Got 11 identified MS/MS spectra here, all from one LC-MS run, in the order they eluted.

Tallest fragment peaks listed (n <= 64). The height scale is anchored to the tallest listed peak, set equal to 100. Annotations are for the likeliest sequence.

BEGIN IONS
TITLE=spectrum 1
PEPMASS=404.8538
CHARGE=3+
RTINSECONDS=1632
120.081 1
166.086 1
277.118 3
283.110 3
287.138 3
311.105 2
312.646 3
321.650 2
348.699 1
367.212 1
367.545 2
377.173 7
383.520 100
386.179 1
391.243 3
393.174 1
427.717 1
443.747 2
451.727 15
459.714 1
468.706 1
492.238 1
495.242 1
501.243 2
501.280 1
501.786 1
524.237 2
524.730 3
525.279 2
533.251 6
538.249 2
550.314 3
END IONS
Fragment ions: 166.086 y1 +F; 451.727 y7++; 311.105 b2 +M(+15.99)Y; 459.714 b7++; 524.237 b8++ +E; 277.118 y2-H2O; 386.179 y6-H2O++; 283.110 a2; 383.520 parent-CH4SO+++; 495.242 int. SNRH; 120.081 imm. F
First choice: M(+15.99)YISNRHEF [high, 99%]
Calculated mass: 1211.5393 Da | Error: +0.2 ppm | Backbone bonds with an ion: 3 of 8 | Observed mass: 1211.540 Da | Order not shown by the fragments: M1-Y2, I3-H7

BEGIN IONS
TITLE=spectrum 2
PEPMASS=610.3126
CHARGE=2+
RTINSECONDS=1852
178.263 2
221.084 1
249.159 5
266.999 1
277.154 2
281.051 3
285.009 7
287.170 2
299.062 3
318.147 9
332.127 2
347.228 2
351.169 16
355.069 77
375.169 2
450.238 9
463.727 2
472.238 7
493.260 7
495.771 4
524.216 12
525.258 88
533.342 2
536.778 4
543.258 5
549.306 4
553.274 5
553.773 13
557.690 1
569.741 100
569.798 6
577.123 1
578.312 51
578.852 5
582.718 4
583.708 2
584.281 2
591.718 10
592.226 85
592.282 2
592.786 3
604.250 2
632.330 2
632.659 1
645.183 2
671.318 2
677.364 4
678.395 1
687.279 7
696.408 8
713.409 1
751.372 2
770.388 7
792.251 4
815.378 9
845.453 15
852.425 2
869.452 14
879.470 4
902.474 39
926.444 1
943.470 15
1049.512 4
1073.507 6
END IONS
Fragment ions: 524.216 y4; 687.279 y5 +Y; 815.378 y6 +K; 943.470 y7 +K; 472.238 y7++; 553.773 y8++ +Y; 277.154 b2 +IY; 533.342 b4 +KK; 696.408 b5 +Y; 751.372 y6-CH4SO; 879.470 y7-CH4SO; 926.444 y7-NH3; 463.727 y7-NH3++; 678.395 b5-H2O; 249.159 a2; 578.312 parent-CH4SO++
First choice: IYKKYPNM(+15.99)F [fairly high, 90%]
Calculated mass: 1218.6107 Da | Error: -0.1 ppm | Backbone bonds with an ion: 5 of 8 | Observed mass: 1218.611 Da | Order not shown by the fragments: P6-F9

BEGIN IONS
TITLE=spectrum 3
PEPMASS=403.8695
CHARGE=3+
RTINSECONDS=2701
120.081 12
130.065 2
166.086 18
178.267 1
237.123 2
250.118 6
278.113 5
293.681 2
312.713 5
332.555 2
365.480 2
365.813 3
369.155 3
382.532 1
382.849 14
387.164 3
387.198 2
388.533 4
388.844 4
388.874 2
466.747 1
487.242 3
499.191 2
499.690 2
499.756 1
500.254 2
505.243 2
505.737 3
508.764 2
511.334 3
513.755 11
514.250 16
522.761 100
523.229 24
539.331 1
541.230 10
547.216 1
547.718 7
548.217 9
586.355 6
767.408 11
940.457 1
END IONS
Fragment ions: 166.086 y1 +F; 237.123 y2 +A; 466.747 y7++; 278.113 b2 +NY; 487.242 b7++; 522.761 b8++ +A; 513.755 b8-H2O++; 514.250 b8-NH3++; 250.118 a2; 120.081 imm. F
First choice: NYKKFYEAF [fairly high, 90%]
Calculated mass: 1208.5866 Da | Error: +0.1 ppm | Backbone bonds with an ion: 3 of 8 | Observed mass: 1208.587 Da | Order not shown by the fragments: N1-Y2, K3-E7

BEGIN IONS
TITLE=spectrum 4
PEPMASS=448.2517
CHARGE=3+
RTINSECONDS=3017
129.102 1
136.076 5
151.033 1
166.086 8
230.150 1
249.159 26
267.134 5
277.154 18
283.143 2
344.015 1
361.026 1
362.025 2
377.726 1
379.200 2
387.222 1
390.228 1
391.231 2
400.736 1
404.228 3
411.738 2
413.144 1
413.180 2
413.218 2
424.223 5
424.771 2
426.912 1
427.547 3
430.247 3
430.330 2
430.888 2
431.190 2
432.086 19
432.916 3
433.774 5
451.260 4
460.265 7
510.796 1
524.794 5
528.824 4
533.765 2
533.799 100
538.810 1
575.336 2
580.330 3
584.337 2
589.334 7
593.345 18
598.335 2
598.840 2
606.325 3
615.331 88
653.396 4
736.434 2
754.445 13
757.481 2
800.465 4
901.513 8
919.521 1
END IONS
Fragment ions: 166.086 y1 +F; 267.134 y2 +T; 411.738 y7++; 919.521 y8 +P; 460.265 y8++; 533.799 y9++ +F; 615.331 y10++ +Y; 277.154 b2 +IY; 424.223 b3 +F; 538.810 b9++; 589.334 b10++ +T; 901.513 y8-H2O; 451.260 y8-H2O++; 524.794 y9-H2O++; 606.325 y10-H2O++; 580.330 b10-H2O++; 249.159 a2; 653.396 int. PKKEAV; 136.076 imm. Y
First choice: IYFPKKEAVTF [high, 99%]
Calculated mass: 1341.7333 Da | Error: -0.0 ppm | Backbone bonds with an ion: 6 of 10 | Observed mass: 1341.733 Da | Order not shown by the fragments: K5-V9

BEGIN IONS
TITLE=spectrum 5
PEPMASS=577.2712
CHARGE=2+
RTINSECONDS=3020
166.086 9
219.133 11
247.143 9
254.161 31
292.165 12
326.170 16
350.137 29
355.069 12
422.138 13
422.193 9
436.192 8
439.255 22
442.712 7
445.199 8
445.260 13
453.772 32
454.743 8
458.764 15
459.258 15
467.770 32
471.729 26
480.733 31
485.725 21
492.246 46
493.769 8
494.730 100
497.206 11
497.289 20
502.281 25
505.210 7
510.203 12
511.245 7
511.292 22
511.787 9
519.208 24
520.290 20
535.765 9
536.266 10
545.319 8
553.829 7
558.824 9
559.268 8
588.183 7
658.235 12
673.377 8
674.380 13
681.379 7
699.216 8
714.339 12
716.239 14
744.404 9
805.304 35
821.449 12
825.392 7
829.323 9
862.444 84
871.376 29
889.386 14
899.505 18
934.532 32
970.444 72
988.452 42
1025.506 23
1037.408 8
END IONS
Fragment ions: 166.086 y1 +F; 889.386 b7; 445.199 b7++; 988.452 b8 +V; 494.730 b8++; 247.143 y2-H2O; 497.289 y4-H2O; 422.138 b3-H2O; 825.392 b7-CH4SO; 871.376 b7-H2O; 436.192 b7-H2O++; 970.444 b8-H2O; 485.725 b8-H2O++; 510.203 int. YM(+15.99)AQ
First choice: EYM(+15.99)AQHLVF [fairly high, 90%]
Calculated mass: 1152.5274 Da | Error: +0.4 ppm | Backbone bonds with an ion: 2 of 8 | Observed mass: 1152.528 Da | Order not shown by the fragments: E1-L7

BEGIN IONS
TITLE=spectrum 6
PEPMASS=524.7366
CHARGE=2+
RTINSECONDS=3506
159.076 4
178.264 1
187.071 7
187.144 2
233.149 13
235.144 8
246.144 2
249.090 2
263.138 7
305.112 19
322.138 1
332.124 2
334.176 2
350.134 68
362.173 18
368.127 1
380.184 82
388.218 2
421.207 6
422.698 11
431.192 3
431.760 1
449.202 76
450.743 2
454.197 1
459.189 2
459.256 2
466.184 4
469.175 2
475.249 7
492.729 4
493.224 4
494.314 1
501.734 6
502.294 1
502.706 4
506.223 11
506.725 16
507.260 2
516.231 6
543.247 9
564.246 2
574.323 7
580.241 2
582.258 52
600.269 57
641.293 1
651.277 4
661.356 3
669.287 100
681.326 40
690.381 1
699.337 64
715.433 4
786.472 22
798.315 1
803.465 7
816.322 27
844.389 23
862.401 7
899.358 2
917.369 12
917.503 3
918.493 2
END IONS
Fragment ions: 233.149 y2 +TI; 380.184 y3 +M(+15.99); 543.247 y4 +Y; 600.269 y5 +G; 699.337 y6 +V; 862.401 y7 +Y; 187.071 b2 +DA; 350.134 b3 +Y; 449.202 b4 +V; 506.223 b5 +G; 669.287 b6 +Y; 816.322 b7 +M(+15.99); 917.369 b8 +T; 362.173 y3-H2O; 582.258 y5-H2O; 681.326 y6-H2O; 844.389 y7-H2O; 332.124 b3-H2O; 431.192 b4-H2O; 651.277 b6-H2O; 798.315 b7-H2O; 899.358 b8-H2O; 159.076 a2; 322.138 a3; 421.207 a4; 641.293 a6; 235.144 int. YV-CO; 249.090 int. M(+15.99)T; 263.138 int. YV; 334.176 int. AYV; 368.127 int. GYM(+15.99); 469.175 int. GYM(+15.99)T
First choice: DAYVGYM(+15.99)TI [high, 99%]
Calculated mass: 1047.4583 Da | Error: +0.3 ppm | Backbone bonds with an ion: 7 of 8 | Observed mass: 1047.459 Da | Order not shown by the fragments: D1-A2

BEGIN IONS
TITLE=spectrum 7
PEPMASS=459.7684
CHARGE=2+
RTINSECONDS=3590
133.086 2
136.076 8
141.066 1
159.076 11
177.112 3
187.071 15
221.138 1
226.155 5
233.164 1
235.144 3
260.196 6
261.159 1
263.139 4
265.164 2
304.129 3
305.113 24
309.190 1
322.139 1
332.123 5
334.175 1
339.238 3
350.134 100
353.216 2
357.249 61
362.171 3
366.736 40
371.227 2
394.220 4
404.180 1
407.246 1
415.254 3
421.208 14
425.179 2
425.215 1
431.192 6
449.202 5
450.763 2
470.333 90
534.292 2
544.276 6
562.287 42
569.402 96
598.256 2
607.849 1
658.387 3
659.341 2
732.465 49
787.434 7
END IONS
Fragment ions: 260.196 y2 +KL; 357.249 y3 +P; 470.333 y4 +L; 569.402 y5 +V; 732.465 y6 +Y; 366.736 y6++; 187.071 b2 +DA; 350.134 b3 +Y; 449.202 b4 +V; 562.287 b5 +L; 659.341 b6 +P; 787.434 b7 +K; 394.220 b7++; 339.238 y3-H2O; 332.123 b3-H2O; 431.192 b4-H2O; 544.276 b5-H2O; 159.076 a2; 322.139 a3; 421.208 a4; 534.292 a5; 450.763 parent-H2O++; 226.155 int. PK; 235.144 int. YV-CO; 263.139 int. YV; 334.175 int. AYV; 136.076 imm. Y
First choice: DAYVLPKL [high, 99%]
Calculated mass: 917.5222 Da | Error: +0.0 ppm | Backbone bonds with an ion: 6 of 7 | Observed mass: 917.522 Da | Order not shown by the fragments: D1-A2

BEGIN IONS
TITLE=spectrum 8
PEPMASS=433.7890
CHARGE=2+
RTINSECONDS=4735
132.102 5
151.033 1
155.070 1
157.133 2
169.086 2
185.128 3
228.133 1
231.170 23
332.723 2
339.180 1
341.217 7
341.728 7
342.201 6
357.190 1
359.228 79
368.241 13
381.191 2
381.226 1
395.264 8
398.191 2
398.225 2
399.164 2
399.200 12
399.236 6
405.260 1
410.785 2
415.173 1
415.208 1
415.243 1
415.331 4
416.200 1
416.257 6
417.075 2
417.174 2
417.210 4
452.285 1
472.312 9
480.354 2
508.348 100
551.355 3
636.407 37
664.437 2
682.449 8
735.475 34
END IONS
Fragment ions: 132.102 y1 +I; 231.170 y2 +V; 359.228 y3 +Q; 472.312 y4 +I; 682.449 y6 +PL; 185.128 b2 +LA; 395.264 b4 +PL; 508.348 b5 +I; 636.407 b6 +Q; 735.475 b7 +V; 341.217 y3-H2O; 342.201 y3-NH3; 157.133 a2; 480.354 a5; 228.133 int. QV; 452.285 int. PLIQ; 551.355 int. PLIQV
First choice: LAPLIQVI [high, 99%]
Calculated mass: 865.5637 Da | Error: -0.3 ppm | Backbone bonds with an ion: 5 of 7 | Observed mass: 865.563 Da | Order not shown by the fragments: L1-A2, P3-L4

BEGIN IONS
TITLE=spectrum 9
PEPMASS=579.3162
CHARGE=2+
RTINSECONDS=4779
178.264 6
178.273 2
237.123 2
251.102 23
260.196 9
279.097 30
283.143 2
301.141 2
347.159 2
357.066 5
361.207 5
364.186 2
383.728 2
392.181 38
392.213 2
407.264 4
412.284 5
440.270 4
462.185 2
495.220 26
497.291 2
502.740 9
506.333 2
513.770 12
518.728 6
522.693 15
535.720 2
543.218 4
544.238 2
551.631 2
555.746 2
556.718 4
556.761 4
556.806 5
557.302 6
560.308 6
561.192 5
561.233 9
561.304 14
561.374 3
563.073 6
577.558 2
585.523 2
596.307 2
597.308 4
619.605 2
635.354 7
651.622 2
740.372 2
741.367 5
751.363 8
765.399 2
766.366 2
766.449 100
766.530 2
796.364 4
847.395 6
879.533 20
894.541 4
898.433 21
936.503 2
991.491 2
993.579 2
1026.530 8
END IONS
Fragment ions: 260.196 y2 +KL; 407.264 y3 +F; 506.333 y4 +V; 766.449 y6 +PY; 383.728 y6++; 879.533 y7 +I; 440.270 y7++; 279.097 b2 +DY; 392.181 b3 +I; 751.363 b6 +PYV; 898.433 b7 +F; 1026.530 b8 +K; 513.770 b8++; 251.102 a2; 364.186 a3; 635.354 int. PYVFK
First choice: DYIPYVFKL [high, 99%]
Calculated mass: 1156.6168 Da | Error: +0.9 ppm | Backbone bonds with an ion: 6 of 8 | Observed mass: 1156.618 Da | Order not shown by the fragments: D1-Y2, P4-Y5

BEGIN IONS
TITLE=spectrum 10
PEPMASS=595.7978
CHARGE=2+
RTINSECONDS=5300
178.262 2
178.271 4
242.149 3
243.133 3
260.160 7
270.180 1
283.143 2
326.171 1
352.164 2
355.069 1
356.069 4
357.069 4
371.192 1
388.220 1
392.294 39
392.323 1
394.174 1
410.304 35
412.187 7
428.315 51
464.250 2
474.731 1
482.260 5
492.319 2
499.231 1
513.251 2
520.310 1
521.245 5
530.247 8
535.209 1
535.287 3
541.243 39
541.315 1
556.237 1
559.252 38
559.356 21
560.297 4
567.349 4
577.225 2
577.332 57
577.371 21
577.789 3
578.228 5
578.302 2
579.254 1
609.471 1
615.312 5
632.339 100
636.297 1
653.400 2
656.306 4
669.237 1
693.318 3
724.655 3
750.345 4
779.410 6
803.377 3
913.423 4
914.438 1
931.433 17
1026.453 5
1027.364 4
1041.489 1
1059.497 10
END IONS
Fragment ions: 260.160 y2 +QL; 388.220 y3 +Q; 535.287 y4 +F; 632.339 y5 +P; 779.410 y6 +F; 412.187 b3 +FYT; 559.252 b4 +F; 656.306 b5 +P; 803.377 b6 +F; 931.433 b7 +Q; 1059.497 b8 +Q; 242.149 y2-H2O; 243.133 y2-NH3; 371.192 y3-NH3; 615.312 y5-NH3; 394.174 b3-H2O; 541.243 b4-H2O; 913.423 b7-H2O; 1041.489 b8-H2O; 283.143 a2
First choice: FYTFPFQQL [high, 99%]
Calculated mass: 1189.5808 Da | Error: +0.2 ppm | Backbone bonds with an ion: 6 of 8 | Observed mass: 1189.581 Da | Order not shown by the fragments: F1-T3

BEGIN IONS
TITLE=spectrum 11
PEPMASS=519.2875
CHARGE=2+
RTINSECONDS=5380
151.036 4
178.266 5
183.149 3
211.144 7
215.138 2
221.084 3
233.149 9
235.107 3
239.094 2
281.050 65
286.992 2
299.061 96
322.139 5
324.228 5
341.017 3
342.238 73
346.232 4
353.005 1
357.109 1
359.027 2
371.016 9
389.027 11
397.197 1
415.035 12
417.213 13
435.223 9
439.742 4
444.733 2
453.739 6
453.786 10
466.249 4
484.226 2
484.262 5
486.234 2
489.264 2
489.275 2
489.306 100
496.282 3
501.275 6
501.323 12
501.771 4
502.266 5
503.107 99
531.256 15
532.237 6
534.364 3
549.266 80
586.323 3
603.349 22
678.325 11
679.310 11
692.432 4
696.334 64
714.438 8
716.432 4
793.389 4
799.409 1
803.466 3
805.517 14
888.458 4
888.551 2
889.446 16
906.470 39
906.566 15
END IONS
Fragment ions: 342.238 y3 +PLL; 489.306 y4 +F; 603.349 y5 +N; 716.432 y6 +L; 803.466 y7 +S; 235.107 b2 +AY; 322.139 b3 +S; 435.223 b4 +L; 549.266 b5 +N; 696.334 b6 +F; 793.389 b7 +P; 906.470 b8 +L; 324.228 y3-H2O; 586.323 y5-NH3; 417.213 b4-H2O; 531.256 b5-H2O; 532.237 b5-NH3; 678.325 b6-H2O; 679.310 b6-NH3; 888.458 b8-H2O; 889.446 b8-NH3; 183.149 int. PL-CO; 211.144 int. PL
First choice: AYSLNFPLL [high, 99%]
Calculated mass: 1036.5593 Da | Error: +1.1 ppm | Backbone bonds with an ion: 7 of 8 | Observed mass: 1036.560 Da | Order not shown by the fragments: A1-Y2

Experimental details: Species sampled: Homo sapiens. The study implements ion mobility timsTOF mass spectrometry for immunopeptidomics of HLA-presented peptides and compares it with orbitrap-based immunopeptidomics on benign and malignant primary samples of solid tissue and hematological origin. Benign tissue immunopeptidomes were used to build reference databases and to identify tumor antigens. The sample: extract: HLA ligand immunoaffinity purification; method: Orbitrap Fusion Lumos DDA. The peptides were measured without protease digestion. The data were collected using CID fragmentation.